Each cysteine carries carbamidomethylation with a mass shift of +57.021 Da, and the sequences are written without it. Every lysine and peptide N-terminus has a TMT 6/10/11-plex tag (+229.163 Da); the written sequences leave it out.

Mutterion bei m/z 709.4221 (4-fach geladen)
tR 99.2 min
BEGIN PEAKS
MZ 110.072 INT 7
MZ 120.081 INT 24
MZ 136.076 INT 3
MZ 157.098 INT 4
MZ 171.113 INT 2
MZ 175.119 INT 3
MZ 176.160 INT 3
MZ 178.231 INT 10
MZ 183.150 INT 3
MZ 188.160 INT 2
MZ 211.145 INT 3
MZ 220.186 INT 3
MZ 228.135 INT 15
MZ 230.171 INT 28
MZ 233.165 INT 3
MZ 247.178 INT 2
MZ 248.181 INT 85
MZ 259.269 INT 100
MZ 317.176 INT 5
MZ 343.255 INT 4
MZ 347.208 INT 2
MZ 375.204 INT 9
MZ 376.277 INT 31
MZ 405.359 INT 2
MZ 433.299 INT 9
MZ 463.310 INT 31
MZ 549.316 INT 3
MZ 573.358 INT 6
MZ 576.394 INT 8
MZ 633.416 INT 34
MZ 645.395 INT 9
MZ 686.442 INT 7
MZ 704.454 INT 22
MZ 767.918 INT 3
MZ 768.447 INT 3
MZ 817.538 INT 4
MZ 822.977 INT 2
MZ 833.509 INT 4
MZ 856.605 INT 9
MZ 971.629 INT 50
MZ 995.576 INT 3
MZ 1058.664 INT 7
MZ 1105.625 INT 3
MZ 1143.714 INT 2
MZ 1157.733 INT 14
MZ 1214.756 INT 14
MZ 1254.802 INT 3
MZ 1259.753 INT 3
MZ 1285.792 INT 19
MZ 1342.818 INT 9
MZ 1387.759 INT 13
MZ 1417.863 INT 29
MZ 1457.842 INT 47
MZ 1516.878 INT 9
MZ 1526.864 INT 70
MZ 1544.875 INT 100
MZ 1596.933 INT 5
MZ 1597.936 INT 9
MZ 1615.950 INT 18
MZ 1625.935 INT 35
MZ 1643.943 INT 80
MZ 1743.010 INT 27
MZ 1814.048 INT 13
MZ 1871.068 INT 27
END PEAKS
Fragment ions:
- y1, 376.277
- y2, 463.310
- y3, 576.394
- y4, 633.416
- y5, 704.454
- y6, 817.538
- b4, 856.605
- b5, 971.629
- b6, 1058.664
- b7, 1157.733
- b8, 1214.756
- b9, 1285.792
- b10, 1342.818
- b11, 1457.842
- b12, 1544.875
- b13, 1643.943
- b14, 1743.010
- b15, 1814.048
- b16, 1871.068
- y5-H2O, 686.442
- b12-H2O, 1526.864
- b13-H2O, 1625.935
- a12, 1516.878
- a13, 1615.950
- VG internal, 157.098
- VA internal, 171.113
- VGA internal, 228.135
- VAGF internal, 375.204
- imm. F, 120.081
- whole tag, 230.171
Proposed peptide: GKLVN(+0.98)SVGAGDSVVAGFLAGISK
Reliability: 99%
Formula: C119[13C]12H219N28[15N]3O37
Calculated mass: 2833.6522 Da
Mass error: +2.5 ppm
Intensity explained: 69%
From protein: 1-phosphofructokinase (fruK, O31714)
Residues: 239-261
Protein's organism: Bacillus subtilis
Neutral mass: 2833.659 Da

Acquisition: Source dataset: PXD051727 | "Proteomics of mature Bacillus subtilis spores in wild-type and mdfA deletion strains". Material from Bacillus subtilis PY79 was analysed. Recorded for this sample: strain: PY79; material: mature spores; extract: high pH reversed-phase peptide fraction; fraction: 8. Proteins were proteolysed with trypsin. Instrument used: Orbitrap Fusion.